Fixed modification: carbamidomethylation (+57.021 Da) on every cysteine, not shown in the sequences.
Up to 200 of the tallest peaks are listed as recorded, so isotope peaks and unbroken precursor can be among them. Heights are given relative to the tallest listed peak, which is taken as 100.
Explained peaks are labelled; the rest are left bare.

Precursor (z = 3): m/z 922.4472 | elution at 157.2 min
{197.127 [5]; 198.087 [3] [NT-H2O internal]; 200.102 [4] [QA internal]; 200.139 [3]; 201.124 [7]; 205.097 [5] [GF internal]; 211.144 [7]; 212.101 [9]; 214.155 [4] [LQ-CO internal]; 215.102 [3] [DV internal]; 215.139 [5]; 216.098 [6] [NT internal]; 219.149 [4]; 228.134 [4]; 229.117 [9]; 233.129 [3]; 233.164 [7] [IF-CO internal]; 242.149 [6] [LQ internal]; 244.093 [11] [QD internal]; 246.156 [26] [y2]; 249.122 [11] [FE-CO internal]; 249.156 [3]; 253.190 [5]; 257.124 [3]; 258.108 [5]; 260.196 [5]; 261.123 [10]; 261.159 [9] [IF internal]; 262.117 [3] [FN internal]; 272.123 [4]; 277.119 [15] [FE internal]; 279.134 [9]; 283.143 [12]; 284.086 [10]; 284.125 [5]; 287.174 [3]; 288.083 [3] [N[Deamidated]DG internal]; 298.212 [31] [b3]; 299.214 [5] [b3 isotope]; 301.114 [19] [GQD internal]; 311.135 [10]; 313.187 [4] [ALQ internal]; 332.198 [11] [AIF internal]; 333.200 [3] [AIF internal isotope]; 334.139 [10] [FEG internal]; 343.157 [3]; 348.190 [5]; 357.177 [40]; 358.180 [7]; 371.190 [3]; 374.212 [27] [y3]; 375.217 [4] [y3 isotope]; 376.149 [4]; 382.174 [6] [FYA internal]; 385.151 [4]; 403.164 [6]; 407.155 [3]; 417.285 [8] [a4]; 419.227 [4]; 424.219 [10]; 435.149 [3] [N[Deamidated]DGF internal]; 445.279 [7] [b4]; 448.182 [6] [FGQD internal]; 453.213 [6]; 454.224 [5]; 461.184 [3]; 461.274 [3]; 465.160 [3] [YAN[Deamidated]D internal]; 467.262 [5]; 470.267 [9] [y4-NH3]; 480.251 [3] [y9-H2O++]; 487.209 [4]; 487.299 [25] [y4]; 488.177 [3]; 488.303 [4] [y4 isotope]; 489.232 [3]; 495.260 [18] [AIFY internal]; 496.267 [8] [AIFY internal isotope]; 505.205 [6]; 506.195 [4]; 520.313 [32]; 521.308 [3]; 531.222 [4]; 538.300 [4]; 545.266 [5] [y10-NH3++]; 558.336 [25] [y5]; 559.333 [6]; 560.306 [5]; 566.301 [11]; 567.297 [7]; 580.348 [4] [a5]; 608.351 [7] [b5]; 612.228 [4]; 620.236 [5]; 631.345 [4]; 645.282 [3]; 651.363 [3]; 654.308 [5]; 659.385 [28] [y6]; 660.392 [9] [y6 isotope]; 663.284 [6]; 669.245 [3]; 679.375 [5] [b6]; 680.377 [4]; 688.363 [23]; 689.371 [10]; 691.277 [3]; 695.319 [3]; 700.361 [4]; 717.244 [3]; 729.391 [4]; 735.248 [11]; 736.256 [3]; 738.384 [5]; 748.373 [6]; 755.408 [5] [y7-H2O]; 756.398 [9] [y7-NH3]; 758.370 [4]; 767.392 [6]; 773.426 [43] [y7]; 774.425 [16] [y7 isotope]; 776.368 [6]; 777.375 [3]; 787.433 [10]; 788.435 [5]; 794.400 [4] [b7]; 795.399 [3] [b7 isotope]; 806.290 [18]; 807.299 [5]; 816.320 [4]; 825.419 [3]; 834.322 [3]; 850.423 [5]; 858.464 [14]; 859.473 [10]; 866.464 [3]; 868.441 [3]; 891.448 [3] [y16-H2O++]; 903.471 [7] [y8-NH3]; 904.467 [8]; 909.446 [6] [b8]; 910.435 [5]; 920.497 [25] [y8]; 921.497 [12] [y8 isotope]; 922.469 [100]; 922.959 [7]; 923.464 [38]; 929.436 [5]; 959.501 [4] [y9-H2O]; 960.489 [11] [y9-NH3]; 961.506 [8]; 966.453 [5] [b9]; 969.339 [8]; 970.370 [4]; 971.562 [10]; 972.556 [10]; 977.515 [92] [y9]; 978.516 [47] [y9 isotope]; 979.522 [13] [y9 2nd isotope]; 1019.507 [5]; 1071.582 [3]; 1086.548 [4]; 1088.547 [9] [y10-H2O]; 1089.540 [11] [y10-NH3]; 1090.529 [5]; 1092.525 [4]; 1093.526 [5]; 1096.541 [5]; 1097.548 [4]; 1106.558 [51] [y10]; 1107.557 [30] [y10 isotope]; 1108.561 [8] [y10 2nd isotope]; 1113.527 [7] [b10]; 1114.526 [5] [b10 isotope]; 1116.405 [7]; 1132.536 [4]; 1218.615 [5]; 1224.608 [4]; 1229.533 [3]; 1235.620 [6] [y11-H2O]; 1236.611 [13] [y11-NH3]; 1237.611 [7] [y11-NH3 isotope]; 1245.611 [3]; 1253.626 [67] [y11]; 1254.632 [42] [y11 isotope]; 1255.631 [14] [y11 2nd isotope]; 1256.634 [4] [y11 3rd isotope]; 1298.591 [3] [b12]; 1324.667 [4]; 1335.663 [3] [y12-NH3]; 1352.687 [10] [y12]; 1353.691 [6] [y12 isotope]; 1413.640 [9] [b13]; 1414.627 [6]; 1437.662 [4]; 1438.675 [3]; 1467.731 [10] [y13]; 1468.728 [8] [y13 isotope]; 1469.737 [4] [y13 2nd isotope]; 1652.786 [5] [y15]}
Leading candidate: IAIFYAN[Deamidated]DGFGQDVFEGFNTALQAR
Chance of being right: 95%
Mass error: +2.3 ppm
Share of listed intensity explained: 55%
Cleavages seen: 20 of 24
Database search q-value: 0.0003
Source protein: Branched-chain amino acid ABC transporter, periplasmic component (Rmet_5877, Q1LAU0)
Protein's organism: Cupriavidus metallidurans
Stretches of unproven order: I1-I3, G11-Q12, A24-R25

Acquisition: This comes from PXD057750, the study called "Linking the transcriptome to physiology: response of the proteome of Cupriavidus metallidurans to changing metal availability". The sample under study is from Cupriavidus metallidurans CH34. Sample conditions: medium: Tris-buffered mineral salt medium with sodium gluconate. Cleavage enzyme: trypsin. Instrument = Orbitrap Exploris 480; fragmentation = HCD.